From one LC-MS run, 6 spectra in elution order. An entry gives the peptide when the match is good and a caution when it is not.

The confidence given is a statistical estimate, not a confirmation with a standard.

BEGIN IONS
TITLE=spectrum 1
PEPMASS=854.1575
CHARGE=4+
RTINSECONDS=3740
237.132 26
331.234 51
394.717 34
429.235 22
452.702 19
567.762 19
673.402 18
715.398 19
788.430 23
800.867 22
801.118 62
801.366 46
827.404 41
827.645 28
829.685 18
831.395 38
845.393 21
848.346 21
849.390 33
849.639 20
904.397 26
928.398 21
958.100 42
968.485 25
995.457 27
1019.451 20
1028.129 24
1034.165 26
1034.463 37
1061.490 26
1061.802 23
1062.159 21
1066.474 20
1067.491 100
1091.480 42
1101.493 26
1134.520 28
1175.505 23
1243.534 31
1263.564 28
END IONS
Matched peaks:
b18-NH3++: 1067.491
y27++++: 801.118
y3+: 331.234
y27++++ M+1: 801.366
y24+++: 958.100
y15++: 831.395
y7++: 394.717
y21++: 1243.534
y11+: 1263.564
y10+: 1134.520
y7+: 788.430
b4+: 429.235
precursor-H2O++++: 849.639
y10++: 567.762
y6+: 673.402
First choice: LVTDLTK(+58.01)VHTEC(+57.02)C(+57.02)HGDLLEC(+57.02)ADDRADLAK (unlikely, 35%) / something else (likely, 65%)

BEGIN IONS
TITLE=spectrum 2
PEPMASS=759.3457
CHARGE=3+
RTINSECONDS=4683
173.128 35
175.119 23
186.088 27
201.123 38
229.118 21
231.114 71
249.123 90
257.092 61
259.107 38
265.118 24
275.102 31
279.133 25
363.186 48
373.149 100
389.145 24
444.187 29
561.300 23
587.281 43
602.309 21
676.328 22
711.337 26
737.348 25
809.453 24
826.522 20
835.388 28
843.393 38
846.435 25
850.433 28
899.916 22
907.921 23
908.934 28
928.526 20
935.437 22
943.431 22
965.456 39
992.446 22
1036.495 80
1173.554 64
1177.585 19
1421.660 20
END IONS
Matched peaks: -
First choice: none found

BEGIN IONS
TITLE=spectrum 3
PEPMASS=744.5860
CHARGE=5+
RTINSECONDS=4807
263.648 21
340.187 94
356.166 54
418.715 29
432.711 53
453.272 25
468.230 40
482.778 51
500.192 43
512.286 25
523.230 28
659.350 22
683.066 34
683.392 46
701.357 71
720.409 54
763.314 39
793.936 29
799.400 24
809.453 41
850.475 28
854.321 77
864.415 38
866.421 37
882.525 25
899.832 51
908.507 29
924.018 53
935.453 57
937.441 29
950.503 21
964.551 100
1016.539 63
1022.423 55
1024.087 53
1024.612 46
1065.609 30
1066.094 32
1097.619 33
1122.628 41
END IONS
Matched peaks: -
First choice: unassigned

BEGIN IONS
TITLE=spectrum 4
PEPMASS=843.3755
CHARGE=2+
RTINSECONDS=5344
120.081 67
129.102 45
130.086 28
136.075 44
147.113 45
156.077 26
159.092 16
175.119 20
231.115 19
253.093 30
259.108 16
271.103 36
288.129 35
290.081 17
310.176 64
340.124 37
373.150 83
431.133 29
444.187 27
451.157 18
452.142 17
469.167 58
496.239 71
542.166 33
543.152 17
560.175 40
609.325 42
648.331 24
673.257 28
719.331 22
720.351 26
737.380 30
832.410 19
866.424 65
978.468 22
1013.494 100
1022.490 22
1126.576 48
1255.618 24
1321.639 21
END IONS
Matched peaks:
y8+: 1013.494
y4+: 496.239
imm. F: 120.081
y7+: 866.424
y2+: 310.176
y9+: 1126.576
y1-H2O+: 129.102
y1+: 147.113
imm. Y: 136.075
y5+: 609.325
b4+: 560.175
b2+: 271.103
b4-H2O+: 542.166
y6+: 737.380
b2-H2O+: 253.093
b3+: 431.133
y1-NH3+: 130.086
b5+: 673.257
y6-NH3+: 720.351
y10+: 1255.618
C(+57.02)E internal: 290.081
b4-NH3+: 543.152
First choice: (+27.99)-QNC(+57.02)ELFEQLGEYK (probable, 85%) / something else (unlikely, 15%)

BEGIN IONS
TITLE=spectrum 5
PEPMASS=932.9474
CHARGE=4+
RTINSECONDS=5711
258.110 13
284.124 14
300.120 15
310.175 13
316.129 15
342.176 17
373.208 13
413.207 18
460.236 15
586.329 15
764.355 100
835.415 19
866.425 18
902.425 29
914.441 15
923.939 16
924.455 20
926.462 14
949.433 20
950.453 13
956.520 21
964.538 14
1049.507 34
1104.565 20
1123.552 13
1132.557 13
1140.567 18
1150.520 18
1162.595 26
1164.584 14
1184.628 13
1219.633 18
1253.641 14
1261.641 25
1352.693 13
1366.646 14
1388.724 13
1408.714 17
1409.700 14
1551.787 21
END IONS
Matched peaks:
y6+: 764.355
y8+: 949.433
b3+: 342.176
PSD internal: 300.120
b20++: 1132.557
b20-H2O++: 1123.552
y2+: 310.175
First choice: NQVSLTC(+57.02)LVK(+42.01)GFYPSDIAVEWESNGQPENNYK (unlikely, 25%) / (+42.01)-NQVSLTC(+57.02)LVKGFYPSDIAVEWESNGQPENNYK (unlikely, 5%) / something else (likely, 70%)
The site of the modification is ambiguous.

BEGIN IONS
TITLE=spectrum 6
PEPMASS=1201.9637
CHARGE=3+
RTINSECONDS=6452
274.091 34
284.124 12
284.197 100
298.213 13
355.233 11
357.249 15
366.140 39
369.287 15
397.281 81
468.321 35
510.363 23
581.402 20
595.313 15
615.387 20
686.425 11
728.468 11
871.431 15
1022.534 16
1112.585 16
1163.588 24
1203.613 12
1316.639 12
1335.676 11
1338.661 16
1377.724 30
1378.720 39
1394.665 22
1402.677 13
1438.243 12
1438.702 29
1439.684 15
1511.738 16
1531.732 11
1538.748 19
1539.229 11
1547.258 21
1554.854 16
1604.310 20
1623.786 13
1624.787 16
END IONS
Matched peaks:
b3+: 284.197
b4+: 397.281
y24++: 1438.702
b20-H2O++: 1163.588
b5+: 510.363
y23-NH3++: 1394.665
y27++: 1604.310
b6+: 581.402
y26-H2O++: 1538.748
a4+: 369.287
y5+: 595.313
LIA internal: 298.213
b7+: 728.468
y26-NH3++: 1539.229
First choice: ALVLIAFAQYLQQC(+57.02)PFEDHVKLVN(-17.03)EVTEFAK (unlikely, 20%) / ALVLIAFAQYLQ(-17.03)QC(+57.02)PFEDHVKLVNEVTEFAK (unlikely, 5%) / ALVLIAFAQYLQQ(-17.03)C(+57.02)PFEDHVKLVNEVTEFAK (unlikely, 5%) / ALVLIAFAQ(-17.03)YLQQC(+57.02)PFEDHVKLVNEVTEFAK (unlikely, 5%) / something else (likely, 65%)
The site of the modification is ambiguous.

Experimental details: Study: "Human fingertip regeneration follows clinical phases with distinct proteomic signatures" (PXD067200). Source organism: Homo sapiens. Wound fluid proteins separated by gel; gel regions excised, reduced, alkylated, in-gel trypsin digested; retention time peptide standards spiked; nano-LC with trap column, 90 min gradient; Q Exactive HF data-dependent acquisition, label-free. Sample conditions: material: wound fluid; clinical group: fingertip amputation wound; treatment: silicone finger cap. The enzyme used for digestion was trypsin. Instrument: Q Exactive HF.